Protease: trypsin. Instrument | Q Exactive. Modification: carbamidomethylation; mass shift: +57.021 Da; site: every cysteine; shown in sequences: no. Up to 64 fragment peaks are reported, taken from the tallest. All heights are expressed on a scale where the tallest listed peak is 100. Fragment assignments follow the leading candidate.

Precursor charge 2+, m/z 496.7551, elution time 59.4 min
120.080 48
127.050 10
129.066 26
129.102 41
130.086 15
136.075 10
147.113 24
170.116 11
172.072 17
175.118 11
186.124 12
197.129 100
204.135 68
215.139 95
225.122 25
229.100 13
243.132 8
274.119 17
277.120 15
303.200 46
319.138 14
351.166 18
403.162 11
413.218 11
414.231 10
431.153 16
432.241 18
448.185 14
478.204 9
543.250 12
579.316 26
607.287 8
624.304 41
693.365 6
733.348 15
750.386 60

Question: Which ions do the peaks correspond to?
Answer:
147.11,y1 +K
204.14,y2 +G
303.20,y3 +V
432.24,y4 +E
579.32,y5 +F
693.37,y6 +N
750.39,y7 +G
243.13,b2 +EI
129.10,y1-18
130.09,y1-17
186.12,y2-18
414.23,y4-18
733.35,y7-17
225.12,b2-18
543.25,b5-18
215.14,a2
172.07,int GN
277.12,int FE
319.14,int GNF
448.19,int GNFE
120.08,imm(F)

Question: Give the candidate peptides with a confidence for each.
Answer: EIGNFEVGK (near certain)